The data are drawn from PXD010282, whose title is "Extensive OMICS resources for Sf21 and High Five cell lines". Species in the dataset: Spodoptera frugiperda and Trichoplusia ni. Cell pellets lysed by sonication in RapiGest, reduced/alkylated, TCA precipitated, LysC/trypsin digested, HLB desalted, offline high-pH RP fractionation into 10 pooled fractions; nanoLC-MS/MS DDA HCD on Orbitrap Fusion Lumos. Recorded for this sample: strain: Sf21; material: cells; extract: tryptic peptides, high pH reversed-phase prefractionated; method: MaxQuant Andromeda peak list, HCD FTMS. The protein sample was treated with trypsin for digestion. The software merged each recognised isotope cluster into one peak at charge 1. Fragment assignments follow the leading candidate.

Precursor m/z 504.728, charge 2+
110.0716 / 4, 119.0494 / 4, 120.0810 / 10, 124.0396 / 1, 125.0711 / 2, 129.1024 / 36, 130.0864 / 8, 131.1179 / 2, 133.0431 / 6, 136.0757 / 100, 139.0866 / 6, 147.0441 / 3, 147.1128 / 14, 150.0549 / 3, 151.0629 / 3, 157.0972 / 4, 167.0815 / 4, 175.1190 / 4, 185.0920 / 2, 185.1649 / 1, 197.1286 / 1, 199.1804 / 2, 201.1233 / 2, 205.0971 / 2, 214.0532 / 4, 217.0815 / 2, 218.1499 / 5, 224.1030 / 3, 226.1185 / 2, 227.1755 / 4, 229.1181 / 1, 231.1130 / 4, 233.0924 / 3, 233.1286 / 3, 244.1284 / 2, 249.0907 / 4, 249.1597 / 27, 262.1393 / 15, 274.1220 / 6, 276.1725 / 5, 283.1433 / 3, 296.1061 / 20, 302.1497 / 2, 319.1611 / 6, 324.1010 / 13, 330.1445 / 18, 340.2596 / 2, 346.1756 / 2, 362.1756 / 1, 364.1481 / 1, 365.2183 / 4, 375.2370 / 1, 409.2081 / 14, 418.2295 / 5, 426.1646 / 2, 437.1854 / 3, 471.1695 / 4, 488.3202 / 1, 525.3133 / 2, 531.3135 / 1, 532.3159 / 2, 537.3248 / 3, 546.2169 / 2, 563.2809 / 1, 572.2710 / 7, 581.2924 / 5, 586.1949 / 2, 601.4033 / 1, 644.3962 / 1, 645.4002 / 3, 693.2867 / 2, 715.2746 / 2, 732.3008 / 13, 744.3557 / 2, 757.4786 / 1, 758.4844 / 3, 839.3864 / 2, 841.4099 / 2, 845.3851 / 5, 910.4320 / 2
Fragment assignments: 147.1128 y1, 262.1393 y2, 409.2081 y3, 572.2710 y4, 732.3008 y5, 845.3851 y6, 437.1854 b3, 129.1024 y1-H2O, 130.0864 y1-NH3, 244.1284 y2-H2O, 715.2746 y5-NH3, 249.1597 a2, 274.1220 int(LC[+57.0215]), 296.1061 int(C[+57.0215]Y-CO), 324.1010 int(C[+57.0215]Y), 426.1646 int(YFD), 471.1695 int(C[+57.0215]YF), 586.1949 int(C[+57.0215]YFD), 120.0810 imm. F, 133.0431 imm. C(cam), 136.0757 imm. Y
Ranking:
  YLC[+57.0215]YFDK: 99%
Modifications: carbamidomethylation on C3; Chemical formula: C48H65N9O13S; Share of listed intensity explained: 64%; Bonds covered: 6 of 6; Precursor neutral mass: 1007.441 Da; Residues whose order the peaks leave open: none